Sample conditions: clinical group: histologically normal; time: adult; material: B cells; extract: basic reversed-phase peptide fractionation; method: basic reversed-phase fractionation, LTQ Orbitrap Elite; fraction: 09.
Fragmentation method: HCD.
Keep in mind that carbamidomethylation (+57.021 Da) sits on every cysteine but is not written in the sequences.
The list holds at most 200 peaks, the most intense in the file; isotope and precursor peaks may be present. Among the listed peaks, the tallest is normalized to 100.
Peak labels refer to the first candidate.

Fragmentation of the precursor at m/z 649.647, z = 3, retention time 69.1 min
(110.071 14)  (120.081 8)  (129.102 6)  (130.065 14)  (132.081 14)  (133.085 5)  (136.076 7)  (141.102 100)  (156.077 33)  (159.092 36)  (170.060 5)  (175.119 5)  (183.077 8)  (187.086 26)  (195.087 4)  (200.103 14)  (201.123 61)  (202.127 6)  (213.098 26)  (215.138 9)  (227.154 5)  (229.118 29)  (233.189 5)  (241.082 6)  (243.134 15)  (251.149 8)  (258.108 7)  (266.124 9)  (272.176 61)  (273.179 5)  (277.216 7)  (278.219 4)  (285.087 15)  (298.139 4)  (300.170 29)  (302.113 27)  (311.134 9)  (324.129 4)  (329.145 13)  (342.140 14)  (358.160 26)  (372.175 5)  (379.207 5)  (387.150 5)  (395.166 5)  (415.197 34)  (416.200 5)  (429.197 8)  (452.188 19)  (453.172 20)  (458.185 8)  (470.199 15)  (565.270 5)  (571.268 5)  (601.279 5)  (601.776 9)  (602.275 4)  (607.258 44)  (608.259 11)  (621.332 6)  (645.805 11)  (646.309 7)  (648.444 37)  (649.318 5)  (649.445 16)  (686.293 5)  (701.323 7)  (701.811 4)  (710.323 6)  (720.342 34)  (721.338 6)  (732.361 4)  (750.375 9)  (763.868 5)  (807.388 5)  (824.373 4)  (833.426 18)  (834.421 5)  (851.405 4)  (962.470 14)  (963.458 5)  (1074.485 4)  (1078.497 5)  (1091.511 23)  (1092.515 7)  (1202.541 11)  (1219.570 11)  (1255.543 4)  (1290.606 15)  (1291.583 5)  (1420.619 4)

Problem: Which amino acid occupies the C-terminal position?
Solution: H = histidine.

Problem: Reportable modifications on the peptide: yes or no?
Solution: No.

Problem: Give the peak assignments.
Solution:
mz,ion
110.071,Imm-H
156.077,y1
159.092,Imm-W
195.087,y2-H2O
200.103,int. AQ
201.123,int. DL-CO
202.127,int. DL-CO iso1
213.098,y2
215.138,int. LE-CO
229.118,int. DL
243.134,int. LE
251.149,int. LH
258.108,int. QE
266.124,int. HQ
272.176,a2
273.179,a2 iso1
300.170,b2
302.113,int. WD
311.134,int. EAQ-H2O
324.129,y3-H2O
329.145,int. EAQ
342.140,y3
358.160,int. DLE
372.175,int. EEI
379.207,int. LHQ
387.150,int. QEE
395.166,int. HQE
415.197,b3
416.200,b3 iso1
429.197,int. DLEA
452.188,y4-H2O
453.172,y4-NH3
458.185,int. EAQE
470.199,y4
601.279,y10-H2O++
601.776,y10-NH3++
602.275,y10-NH3++ iso1
607.258,y5
608.259,y5 iso1
645.805,y11++
646.309,y11++ iso1
701.323,y12-H2O++
701.811,y12-NH3++
710.323,y12++
720.342,y6
833.426,y7
962.470,y8
1074.485,y9-NH3
1091.511,y9
1092.515,y9 iso1
1202.541,y10-NH3
1219.570,y10
1290.606,y11

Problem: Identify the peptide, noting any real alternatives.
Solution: {"LWDLEAQEEILHQEGH": "confident"}

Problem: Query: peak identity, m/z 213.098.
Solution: m/z 213.098 is y2: the last 2 residues (GH), charge 1+.

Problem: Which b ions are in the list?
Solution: b2 and b3.

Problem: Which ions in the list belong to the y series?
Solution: y1, y2, y3, y4, y5, y6, y7, y8, y9, y10, y11 and y12.